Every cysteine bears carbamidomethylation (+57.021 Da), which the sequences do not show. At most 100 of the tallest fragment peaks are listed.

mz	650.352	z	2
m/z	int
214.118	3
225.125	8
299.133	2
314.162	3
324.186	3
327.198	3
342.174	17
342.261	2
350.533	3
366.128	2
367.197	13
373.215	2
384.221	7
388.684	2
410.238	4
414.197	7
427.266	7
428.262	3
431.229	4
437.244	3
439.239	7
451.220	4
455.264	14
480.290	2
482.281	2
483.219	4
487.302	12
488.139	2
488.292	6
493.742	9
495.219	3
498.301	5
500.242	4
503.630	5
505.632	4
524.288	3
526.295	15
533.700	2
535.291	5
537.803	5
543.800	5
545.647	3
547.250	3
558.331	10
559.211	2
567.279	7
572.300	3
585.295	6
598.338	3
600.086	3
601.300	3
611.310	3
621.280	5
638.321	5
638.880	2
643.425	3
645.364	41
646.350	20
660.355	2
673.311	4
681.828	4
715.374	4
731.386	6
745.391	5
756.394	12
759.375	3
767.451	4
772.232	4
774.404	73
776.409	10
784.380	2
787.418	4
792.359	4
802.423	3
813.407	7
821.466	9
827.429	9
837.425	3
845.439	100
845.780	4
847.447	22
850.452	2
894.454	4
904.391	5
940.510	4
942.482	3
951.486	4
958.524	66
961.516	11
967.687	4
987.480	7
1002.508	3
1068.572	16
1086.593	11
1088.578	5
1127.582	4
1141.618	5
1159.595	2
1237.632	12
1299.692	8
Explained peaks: 214.118 = b3, 342.174 = b4, 384.221 = AAQL internal, 427.266 = a5, 437.244 = b5-H2O, 455.264 = b5, 487.302 = y4, 498.301 = a6, 526.295 = b6, 535.291 = y10-NH3(2+), 543.800 = y10(2+), 558.331 = y5, 638.321 = b7-NH3, 645.364 = y6, 756.394 = y7-H2O, 774.404 = y7, 813.407 = b9, 827.429 = y8-H2O, 845.439 = y8, 940.510 = y9-H2O, 958.524 = y9, 1068.572 = y10-H2O, 1086.593 = y10, 1299.692 = parent
Proposed sequence: AAAQLAESAAQLR, 99%
Modified residues: none
Calculated monoisotopic mass: 1298.6943 Da
Cleavages seen: 7 of 12
Stretches of unproven order: A10-R13

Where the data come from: The protease used was trypsin. Mass spectrometer: timsTOF Pro.